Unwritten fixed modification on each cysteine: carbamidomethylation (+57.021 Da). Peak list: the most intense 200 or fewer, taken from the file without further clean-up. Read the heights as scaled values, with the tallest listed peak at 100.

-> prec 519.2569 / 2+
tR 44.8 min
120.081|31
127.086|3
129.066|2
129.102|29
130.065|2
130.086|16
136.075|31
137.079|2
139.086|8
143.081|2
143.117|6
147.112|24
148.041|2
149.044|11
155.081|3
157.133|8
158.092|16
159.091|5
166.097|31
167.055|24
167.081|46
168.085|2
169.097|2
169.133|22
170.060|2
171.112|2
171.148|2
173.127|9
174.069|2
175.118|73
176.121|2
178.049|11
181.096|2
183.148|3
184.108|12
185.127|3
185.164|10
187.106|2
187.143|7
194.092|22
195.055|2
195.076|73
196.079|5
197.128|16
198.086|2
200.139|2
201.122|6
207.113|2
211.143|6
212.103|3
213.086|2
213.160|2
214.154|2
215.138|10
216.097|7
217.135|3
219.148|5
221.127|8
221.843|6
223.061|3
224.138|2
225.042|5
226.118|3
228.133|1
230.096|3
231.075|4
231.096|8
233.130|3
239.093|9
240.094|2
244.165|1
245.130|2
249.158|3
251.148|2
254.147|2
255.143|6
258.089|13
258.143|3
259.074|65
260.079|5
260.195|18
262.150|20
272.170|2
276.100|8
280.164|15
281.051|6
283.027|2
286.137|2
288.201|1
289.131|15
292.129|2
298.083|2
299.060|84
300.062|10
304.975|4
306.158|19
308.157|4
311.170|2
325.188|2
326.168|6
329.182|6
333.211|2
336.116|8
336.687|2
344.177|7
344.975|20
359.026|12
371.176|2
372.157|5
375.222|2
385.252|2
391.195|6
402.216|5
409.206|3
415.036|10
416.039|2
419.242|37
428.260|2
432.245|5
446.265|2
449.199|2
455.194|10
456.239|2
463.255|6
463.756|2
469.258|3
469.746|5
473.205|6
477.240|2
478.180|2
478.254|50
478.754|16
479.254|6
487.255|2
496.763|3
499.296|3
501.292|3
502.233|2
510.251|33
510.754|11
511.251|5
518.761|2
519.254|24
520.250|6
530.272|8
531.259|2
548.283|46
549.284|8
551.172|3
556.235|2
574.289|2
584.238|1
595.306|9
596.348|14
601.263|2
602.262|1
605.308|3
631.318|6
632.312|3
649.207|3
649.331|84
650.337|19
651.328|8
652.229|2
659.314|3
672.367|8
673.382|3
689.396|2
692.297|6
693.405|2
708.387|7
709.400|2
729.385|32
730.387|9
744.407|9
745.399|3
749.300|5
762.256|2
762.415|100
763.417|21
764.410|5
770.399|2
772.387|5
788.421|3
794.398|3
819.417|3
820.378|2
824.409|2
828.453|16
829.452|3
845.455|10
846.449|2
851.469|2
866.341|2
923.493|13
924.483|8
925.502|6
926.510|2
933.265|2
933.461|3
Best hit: QM(+15.99)LTELMR (near certain)
Theoretical neutral mass: 1036.5045 Da
Cleavages seen: 6 of 7
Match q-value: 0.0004
Taxon: Mus musculus
Neutral mass: 1036.499 Da
Residues whose order the peaks leave open: Q1-M2
Labelled peaks: y1-NH3 (158.09) | y1 (175.12) | y1+i (176.12) | b2-CH4SO (212.10) | b2-H2O (258.09) | b2-NH3 (259.07) | b2-NH3+i (260.08) | b2 (276.10) | y2-NH3 (289.13) | y2 (306.16) | b3-CH4SO (325.19) | b3-H2O (371.18) | b3-NH3 (372.16) | y3-NH3 (402.22) | y3 (419.24) | b4-NH3 (473.21) | precursor-CH4SO^2 (487.26) | precursor-H2O^2 (510.25) | precursor-H2O^2+i (510.75) | precursor-H2O^2+2i (511.25) | precursor^2 (519.25) | y4-H2O (530.27) | y4-NH3 (531.26) | y4 (548.28) | y4+i (549.28) | b5-H2O (601.26) | b5-H2O+i (602.26) | y5-H2O (631.32) | y5 (649.33) | y5+i (650.34) | y6-H2O (744.41) | y6 (762.42) | y6+i (763.42) | y7-CH4SO (845.46)

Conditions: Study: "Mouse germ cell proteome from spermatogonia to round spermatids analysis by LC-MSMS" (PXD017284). The material is from Mus musculus. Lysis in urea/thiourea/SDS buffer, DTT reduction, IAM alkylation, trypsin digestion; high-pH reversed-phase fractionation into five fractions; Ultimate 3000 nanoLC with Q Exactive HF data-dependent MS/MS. The sample: material: male germ cells; fraction: fraction 3. The digesting enzyme was trypsin. Fragment spectra were generated by HCD and measured on Q Exactive HF.